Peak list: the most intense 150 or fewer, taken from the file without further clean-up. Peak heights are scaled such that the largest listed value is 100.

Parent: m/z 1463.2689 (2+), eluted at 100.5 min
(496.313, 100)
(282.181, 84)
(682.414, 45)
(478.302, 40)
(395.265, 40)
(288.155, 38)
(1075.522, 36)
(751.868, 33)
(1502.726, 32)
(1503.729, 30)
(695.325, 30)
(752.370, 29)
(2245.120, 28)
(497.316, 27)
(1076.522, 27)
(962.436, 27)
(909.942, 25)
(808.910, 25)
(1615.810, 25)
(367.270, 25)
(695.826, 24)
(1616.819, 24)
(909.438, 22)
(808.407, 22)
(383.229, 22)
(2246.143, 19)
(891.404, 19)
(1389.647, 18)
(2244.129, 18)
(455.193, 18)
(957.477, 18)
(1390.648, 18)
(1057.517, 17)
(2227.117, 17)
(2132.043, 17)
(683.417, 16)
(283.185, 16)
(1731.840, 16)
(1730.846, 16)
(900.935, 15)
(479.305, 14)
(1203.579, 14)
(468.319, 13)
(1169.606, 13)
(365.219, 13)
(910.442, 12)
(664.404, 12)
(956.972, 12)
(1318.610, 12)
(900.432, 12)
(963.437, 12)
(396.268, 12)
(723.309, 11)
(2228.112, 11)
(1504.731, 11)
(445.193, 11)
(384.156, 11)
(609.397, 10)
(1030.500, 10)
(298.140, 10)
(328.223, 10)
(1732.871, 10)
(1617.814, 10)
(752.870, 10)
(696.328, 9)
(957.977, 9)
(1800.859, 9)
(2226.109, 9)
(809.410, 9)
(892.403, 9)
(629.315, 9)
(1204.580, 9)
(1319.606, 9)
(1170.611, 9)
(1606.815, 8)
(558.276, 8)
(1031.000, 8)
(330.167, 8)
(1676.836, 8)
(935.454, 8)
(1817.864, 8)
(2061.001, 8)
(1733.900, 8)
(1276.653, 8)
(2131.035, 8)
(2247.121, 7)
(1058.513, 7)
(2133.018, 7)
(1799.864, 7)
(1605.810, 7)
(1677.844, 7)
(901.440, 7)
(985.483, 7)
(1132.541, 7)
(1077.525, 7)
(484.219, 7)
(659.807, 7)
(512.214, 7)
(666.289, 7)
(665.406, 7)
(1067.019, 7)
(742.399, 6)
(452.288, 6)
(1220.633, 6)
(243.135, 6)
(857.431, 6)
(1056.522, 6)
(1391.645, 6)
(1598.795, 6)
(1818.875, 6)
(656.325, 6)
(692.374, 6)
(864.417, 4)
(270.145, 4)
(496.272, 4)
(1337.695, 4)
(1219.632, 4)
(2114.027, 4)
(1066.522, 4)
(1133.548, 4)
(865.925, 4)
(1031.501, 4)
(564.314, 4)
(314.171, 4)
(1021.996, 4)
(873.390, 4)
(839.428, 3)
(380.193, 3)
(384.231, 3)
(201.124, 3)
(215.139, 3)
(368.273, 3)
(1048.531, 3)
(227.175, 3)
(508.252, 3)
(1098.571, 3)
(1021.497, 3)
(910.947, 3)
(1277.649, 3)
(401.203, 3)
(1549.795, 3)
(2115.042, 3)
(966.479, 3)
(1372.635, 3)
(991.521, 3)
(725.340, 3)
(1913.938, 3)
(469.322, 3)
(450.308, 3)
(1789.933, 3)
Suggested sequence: YGYAGPGGPAALGADALLDSLEALPALLTPA [99%]
Modified residues: none | Formula: C134H209N31O42 | Calculated monoisotopic mass: 2924.5171 Da | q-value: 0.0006 | Protein: Phosphoglycolate phosphatase, chromosomal (cbbZC, P40852) | Residues: 195-225 | Species: Cupriavidus necator | Measured neutral mass: 2924.523 Da
Fragment assignments: {"288.155": "y3", "682.414": "y7", "384.156": "b3", "455.193": "b4", "512.214": "b5", "666.289": "b7", "723.309": "b8", "891.404": "b10", "962.436": "b11", "1075.522": "b12", "1132.541": "b13", "1203.579": "b14", "1318.610": "b15", "1389.647": "b16", "1502.726": "b17", "1615.810": "b18", "1730.846": "b19", "1817.864": "b20", "2131.035": "b23", "2244.129": "b24", "270.145": "y3-H2O", "383.229": "y4-H2O", "496.313": "y5-H2O", "664.404": "y7-H2O", "873.390": "b10-H2O", "1057.517": "b12-H2O", "1799.864": "b20-H2O", "2226.109": "b24-H2O", "484.219": "a5", "201.124": "int. SL", "215.139": "int. LT", "227.175": "int. LL", "243.135": "int. LE", "282.181": "int. ALP", "314.171": "int. LEA", "328.223": "int. LLT", "330.167": "int. SLE", "380.193": "int. PGGPA", "395.265": "int. LPAL", "401.203": "int. SLEA", "445.193": "int. DSLE", "283.185": "int. ALP isotope", "384.231": "y4-H2O isotope", "396.268": "int. LPAL isotope", "497.316": "y5-H2O isotope", "665.406": "y7-H2O isotope", "683.417": "y7 isotope", "892.403": "b10 isotope", "963.437": "b11 isotope", "1058.513": "b12-H2O isotope", "1076.522": "b12 isotope", "1077.525": "b12 2nd isotope", "1133.548": "b13 isotope", "1204.580": "b14 isotope", "1319.606": "b15 isotope", "1390.648": "b16 isotope", "1391.645": "b16 2nd isotope", "1503.729": "b17 isotope", "1504.731": "b17 2nd isotope", "1616.819": "b18 isotope", "1617.814": "b18 2nd isotope", "1731.840": "b19 isotope", "1800.859": "b20-H2O isotope", "1818.875": "b20 isotope", "2132.043": "b23 isotope", "2227.117": "b24-H2O isotope", "2228.112": "b24-H2O 2nd isotope", "2245.120": "b24 isotope"}

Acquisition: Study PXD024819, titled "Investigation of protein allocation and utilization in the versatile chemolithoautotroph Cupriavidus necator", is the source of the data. The sample was sourced from Cupriavidus necator H16. Conditions of this sample: strain: H16 (DSM 428); genome: GCA_000009285.2; material: whole cells; setting: chemostat steady state; medium: minimal medium, ammonium limitation (fructose carbon source); dilution rate: 0.25 per hour. The enzyme used for digestion was trypsin. The instrument in this experiment was Q Exactive HF; ions were fragmented by HCD.